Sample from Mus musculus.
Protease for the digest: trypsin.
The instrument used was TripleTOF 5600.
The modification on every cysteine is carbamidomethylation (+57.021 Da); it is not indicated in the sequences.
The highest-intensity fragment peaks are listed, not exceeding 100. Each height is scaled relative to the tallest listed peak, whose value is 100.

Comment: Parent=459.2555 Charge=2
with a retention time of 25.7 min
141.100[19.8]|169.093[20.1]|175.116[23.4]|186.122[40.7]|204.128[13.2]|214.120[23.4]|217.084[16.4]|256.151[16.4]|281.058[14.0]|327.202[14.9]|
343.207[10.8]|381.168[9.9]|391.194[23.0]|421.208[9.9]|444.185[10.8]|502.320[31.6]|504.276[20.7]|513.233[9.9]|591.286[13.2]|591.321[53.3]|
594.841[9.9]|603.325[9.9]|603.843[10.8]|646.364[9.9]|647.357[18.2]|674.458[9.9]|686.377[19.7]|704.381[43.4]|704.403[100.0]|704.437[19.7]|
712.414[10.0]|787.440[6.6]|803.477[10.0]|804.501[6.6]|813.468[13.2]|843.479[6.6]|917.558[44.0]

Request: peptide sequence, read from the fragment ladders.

The uncharged mass of the precursor at m/z 459.2555 (2+) is 916.496 Da.

y ladder from the C-terminus, baseline water + proton = 19.018:
y1 175.116: +156.098 = R
y3 391.194: +216.078 = tentatively D + T, or E + S, order unknown
y4 504.276: +113.082 = L/I
y5 591.321: +87.045 = S
y6 704.403: +113.082 = L/I
y7 803.477: +99.074 = V
Step from the last y ion to MH+: 114.03 = N

The b series goes from the N-terminus, and its starting value is a proton (1.007):
b2 214.120: +213.113 = tentatively G + R, or N + V, order unknown
b3 327.202: +113.082 = L/I

Result: NVLSL[216.078 Da]R, incomplete where a mass is shown. I and L are not distinguished.

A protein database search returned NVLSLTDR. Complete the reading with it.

The gap of 216.078 is TD, calculated 216.075.
The peptide's calculated mass is 916.498 Da.

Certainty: 99%
Peak labels:
y6 704.403
y5 591.321
a2 186.122
y1 175.116
b2 214.120
y3 391.194
y4 504.276
y6-H2O 686.377
internal-TD 217.084
b3 327.202
y7 803.477